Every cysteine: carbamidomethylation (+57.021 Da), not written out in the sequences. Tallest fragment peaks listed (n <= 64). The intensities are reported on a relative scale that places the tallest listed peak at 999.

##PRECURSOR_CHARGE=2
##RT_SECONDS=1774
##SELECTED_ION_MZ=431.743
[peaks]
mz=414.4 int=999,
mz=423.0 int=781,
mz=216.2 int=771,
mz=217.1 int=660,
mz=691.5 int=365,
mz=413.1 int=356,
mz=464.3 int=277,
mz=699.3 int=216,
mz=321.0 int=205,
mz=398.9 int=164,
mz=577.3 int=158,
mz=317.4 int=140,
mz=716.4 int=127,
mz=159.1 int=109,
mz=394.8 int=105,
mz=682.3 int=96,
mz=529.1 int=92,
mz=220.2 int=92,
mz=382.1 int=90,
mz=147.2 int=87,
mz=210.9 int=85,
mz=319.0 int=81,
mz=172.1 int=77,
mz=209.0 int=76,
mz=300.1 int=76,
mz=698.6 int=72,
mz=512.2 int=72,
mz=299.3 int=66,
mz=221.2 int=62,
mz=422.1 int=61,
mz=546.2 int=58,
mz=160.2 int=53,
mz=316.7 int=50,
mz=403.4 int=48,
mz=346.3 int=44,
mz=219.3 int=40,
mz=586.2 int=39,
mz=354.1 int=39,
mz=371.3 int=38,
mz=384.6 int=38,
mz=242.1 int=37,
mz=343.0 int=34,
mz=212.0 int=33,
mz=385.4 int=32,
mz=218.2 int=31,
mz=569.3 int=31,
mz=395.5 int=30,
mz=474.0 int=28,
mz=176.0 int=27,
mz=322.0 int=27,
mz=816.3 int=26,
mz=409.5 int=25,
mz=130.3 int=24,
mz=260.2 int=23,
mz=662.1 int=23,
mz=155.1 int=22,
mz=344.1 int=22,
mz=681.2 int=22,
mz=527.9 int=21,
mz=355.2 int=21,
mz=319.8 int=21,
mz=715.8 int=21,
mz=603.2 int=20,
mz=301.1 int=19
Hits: {"GNNLFGIK": 0.99}
Molecular formula: C39H63N11O11
Theoretical neutral mass: 861.4709 Da
Neutral mass: 861.471 Da
Stretches of unproven order: G1-N2
Explained peaks: y1 147.2, b2-NH3 155.1, b2 172.1, y2 260.2, y3-H2O 299.3, y3 317.4, y6++ 346.3, a4 371.3, b4-NH3 382.1, parent-H2O++ 423.0, y4 464.3, y5 577.3, y6 691.5, b7-NH3 699.3, b7 716.4

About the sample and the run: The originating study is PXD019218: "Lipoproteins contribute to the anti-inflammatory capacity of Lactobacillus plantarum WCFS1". The sample under study is from Lactiplantibacillus plantarum WCFS1. Lactobacillus plantarum WCFS1 wild type and its lgt (prolipoprotein diacylglyceryl transferase) deletion mutant were compared by proteomics of culture supernatant proteins. The aim was to see how loss of lipoprotein acylation changes the secreted proteins, including release of lipoproteins. Experimental condition: strain: WCFS1; material: culture supernatant proteins; medium: chemically defined medium; extract: TCA precipitation, SDS-PAGE gel slices; genotype: lgt deletion mutant; fraction: gel slice 2. The digest was prepared with trypsin. MS2 spectra: CID, acquired on LTQ Orbitrap. Fragment tolerance: 0.5 m/z.